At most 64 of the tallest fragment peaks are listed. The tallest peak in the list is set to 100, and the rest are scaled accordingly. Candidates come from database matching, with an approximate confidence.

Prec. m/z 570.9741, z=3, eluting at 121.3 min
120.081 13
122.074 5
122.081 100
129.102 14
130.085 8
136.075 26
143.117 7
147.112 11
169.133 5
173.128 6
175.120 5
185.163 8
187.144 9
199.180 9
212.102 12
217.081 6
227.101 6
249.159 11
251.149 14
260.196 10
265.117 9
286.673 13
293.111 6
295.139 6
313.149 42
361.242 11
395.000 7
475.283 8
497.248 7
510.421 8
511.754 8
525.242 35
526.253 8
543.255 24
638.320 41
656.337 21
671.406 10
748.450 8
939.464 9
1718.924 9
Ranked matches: {"EYLHLPADTVPNTLK": 0.99}
Monoisotopic mass: 1709.8988 Da | Matched intensity: 60% | Bond coverage: 10 of 14 | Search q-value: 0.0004 | Precursor neutral mass: 1709.900 Da | Stretches of unproven order: E1-Y2, L3-H4, P6-D8
Assigned peaks: y1-H2O at 129.10; y1-NH3 at 130.09; Imm-Y at 136.08; y1 at 147.11; internal PN at 212.10; internal DT at 217.08; internal LH at 251.15; y2 at 260.20; a2 at 265.12; y5 2+ at 286.67; b2 at 293.11; internal PNT-H2O at 295.14; internal PNT at 313.15; y3 at 361.24; y4 at 475.28; b9-H2O 2+ at 511.75; b4-H2O at 525.24; b4 at 543.26; b5-H2O at 638.32; b5 at 656.34; y6 at 671.41; b8 at 939.46

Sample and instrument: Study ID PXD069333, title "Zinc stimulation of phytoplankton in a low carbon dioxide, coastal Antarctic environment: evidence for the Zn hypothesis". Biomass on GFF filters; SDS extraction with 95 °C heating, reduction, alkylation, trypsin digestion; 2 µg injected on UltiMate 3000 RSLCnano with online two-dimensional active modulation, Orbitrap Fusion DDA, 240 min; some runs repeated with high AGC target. Experimental condition: organism: marine phytoplankton community (marine metagenome); material: seawater particulate biomass on GFF filter; setting: coastal Antarctic surface ocean, shipboard incubation; treatment: iron. Enzyme: trypsin. The mass spectrometer used for acquisition was Orbitrap Fusion.